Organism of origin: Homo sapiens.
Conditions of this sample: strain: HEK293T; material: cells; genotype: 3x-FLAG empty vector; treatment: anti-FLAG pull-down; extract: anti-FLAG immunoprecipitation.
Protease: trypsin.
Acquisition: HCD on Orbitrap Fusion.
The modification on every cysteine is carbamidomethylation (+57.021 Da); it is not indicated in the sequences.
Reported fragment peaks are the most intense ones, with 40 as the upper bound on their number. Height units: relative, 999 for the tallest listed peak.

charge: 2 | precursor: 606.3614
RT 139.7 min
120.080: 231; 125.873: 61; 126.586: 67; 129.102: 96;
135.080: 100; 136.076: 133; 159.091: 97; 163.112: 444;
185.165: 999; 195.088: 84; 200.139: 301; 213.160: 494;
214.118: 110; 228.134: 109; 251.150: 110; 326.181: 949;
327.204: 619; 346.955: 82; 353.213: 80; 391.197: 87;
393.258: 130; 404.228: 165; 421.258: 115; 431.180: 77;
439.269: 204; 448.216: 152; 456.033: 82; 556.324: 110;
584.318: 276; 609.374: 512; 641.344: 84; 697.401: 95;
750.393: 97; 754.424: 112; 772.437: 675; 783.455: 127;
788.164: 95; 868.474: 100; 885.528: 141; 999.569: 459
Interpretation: LVNLYGLLHGL
How sure: 99%
Modified residues: none | Molecular formula: C58H94N14O14 | Calculated monoisotopic mass: 1210.7074 Da | Error: +0.7 ppm | Share of listed intensity explained: 67% | Bond coverage: 6 of 10 | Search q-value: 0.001 | Taxon: Homo sapiens | Precursor neutral mass: 1210.708 Da | Cleavage: one end was not made by the enzyme
Fragment annotation: [(136.076, "Imm-Y"), (185.165, "a(2)"), (195.088, "int HG"), (200.139, "int NL-CO"), (213.160, "b(2)"), (214.118, "int VN"), (228.134, "int NL"), (251.150, "int LH"), (326.181, "y(3)"), (327.204, "b(3)"), (391.197, "int NLY"), (421.258, "y(4)-H2O"), (439.269, "y(4)"), (609.374, "y(6)"), (772.437, "y(7)"), (885.528, "y(8)"), (999.569, "y(9)")]